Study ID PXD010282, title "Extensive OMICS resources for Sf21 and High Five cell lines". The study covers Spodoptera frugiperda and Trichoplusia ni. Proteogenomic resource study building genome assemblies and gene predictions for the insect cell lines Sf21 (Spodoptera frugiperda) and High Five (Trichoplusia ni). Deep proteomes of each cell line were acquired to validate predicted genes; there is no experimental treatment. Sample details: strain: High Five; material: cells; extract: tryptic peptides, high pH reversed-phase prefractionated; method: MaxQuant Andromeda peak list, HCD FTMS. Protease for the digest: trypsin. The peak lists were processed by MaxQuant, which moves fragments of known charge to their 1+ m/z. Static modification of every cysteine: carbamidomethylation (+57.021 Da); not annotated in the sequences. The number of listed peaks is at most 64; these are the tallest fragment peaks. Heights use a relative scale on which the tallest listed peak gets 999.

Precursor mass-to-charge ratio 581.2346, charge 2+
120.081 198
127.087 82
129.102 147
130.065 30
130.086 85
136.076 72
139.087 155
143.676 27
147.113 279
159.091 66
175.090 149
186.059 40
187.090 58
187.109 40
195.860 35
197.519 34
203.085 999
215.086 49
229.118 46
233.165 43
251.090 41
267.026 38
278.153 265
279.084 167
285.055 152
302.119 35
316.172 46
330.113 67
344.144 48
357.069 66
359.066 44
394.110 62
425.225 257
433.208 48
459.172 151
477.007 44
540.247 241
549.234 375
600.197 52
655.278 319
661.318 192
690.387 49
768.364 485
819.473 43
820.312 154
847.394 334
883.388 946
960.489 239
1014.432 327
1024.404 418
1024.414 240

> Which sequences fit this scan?
M[Oxidation]MDIDDFMK - high

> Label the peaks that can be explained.
- Imm-F, 120.08
- y1-H2O+, 129.10
- y1-NH3+, 130.09
- y1+, 147.11
- b2-CH4SO+, 215.09
- int. DI, 229.12
- a2+, 251.09
- y2+, 278.15
- b2+, 279.08
- b3-CH4SO+, 330.11
- int. DID, 344.14
- b3+, 394.11
- y3+, 425.23
- int. DIDD, 459.17
- y4+, 540.25
- precursor-CH4SO++, 549.23
- y5+, 655.28
- y6+, 768.36
- y7+, 883.39
- y8+, 1014.43

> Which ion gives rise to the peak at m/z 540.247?
The peak at m/z 540.247 is the ion y4+, which here means the last 4 residues (DFMK), charge 1+.

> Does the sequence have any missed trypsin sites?
No missed cleavages.

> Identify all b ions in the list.
b2 and b3.